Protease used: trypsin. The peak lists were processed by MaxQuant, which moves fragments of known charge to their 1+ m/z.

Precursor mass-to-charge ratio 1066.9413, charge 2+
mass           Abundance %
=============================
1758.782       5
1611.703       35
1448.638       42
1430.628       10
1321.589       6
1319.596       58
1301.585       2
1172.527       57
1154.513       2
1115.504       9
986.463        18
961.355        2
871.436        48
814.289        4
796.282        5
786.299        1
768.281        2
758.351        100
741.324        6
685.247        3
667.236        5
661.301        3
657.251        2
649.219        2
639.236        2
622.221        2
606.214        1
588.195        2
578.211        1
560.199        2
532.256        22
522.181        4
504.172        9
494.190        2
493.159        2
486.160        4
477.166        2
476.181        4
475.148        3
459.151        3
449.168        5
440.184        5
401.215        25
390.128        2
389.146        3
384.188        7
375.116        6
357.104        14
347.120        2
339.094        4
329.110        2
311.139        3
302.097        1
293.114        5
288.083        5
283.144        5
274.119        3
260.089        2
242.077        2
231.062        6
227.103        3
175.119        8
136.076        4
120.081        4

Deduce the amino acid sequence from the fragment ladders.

The precursor is at m/z 1066.9413, its charge is 2+, and its neutral mass is 2131.868 Da.

For the y series, read from the C-terminus and start from water plus a proton (19.018):
y1 175.119: +156.101 = R
y3 401.215: +226.096 = tentatively E + P, order unknown
y4 532.256: +131.041 = M
y5 661.301: +129.045 = E
y6 758.351: +97.050 = P
y7 871.436: +113.085 = L/I
y8 986.463: +115.027 = D
y9 1115.504: +129.041 = E
y10 1172.527: +57.023 = G
y11 1319.596: +147.069 = F
y12 1448.638: +129.042 = E
y13 1611.703: +163.065 = Y
y14 1758.782: +147.079 = F
From the last y ion up to MH+: 374.09 = a gap of unknown composition

Reading the b ions from the N-terminus, with a proton (1.007) as the start:
b2 231.062: +230.055 = possibly D + D
b3 288.083: +57.021 = G
b4 375.116: +87.033 = S
b5 522.181: +147.065 = F
b6 685.247: +163.066 = Y
b7 814.289: +129.042 = E
b8 961.355: +147.066 = F

The steps fix <230.055>GSFYEFGEDLPEM<226.096>R, where a mass stands for residues that they leave open. Read L as L or I.

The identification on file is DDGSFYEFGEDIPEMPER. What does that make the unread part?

230.055: DD, 230.054 by calculation
226.096: PE, 226.095 by calculation
The whole peptide comes to 2131.868 Da, against 2131.868 measured.

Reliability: confident
Peaks accounted for:
175.119	y(1) +R
401.215	y(3) +PE
532.256	y(4) +M
661.301	y(5) +E
758.351	y(6) +P
871.436	y(7) +I
986.463	y(8) +D
1115.504	y(9) +E
1172.527	y(10) +G
1319.596	y(11) +F
1448.638	y(12) +E
1611.703	y(13) +Y
1758.782	y(14) +F
231.062	b(2) +DD
288.083	b(3) +G
375.116	b(4) +S
522.181	b(5) +F
685.247	b(6) +Y
814.289	b(7) +E
961.355	b(8) +F
384.188	y(3)-NH3
741.324	y(6)-NH3
1154.513	y(10)-H2O
1301.585	y(11)-H2O
1430.628	y(12)-H2O
357.104	b(4)-H2O
504.172	b(5)-H2O
667.236	b(6)-H2O
796.282	b(7)-H2O
260.089	a(3)
347.120	a(4)
494.190	a(5)
657.251	a(6)
786.299	a(7)
227.103	internal PE
283.144	internal FY-CO
293.114	internal YE
302.097	internal GED
311.139	internal FY
440.184	internal FYE
449.168	internal FGED
120.081	immonium F
136.076	immonium Y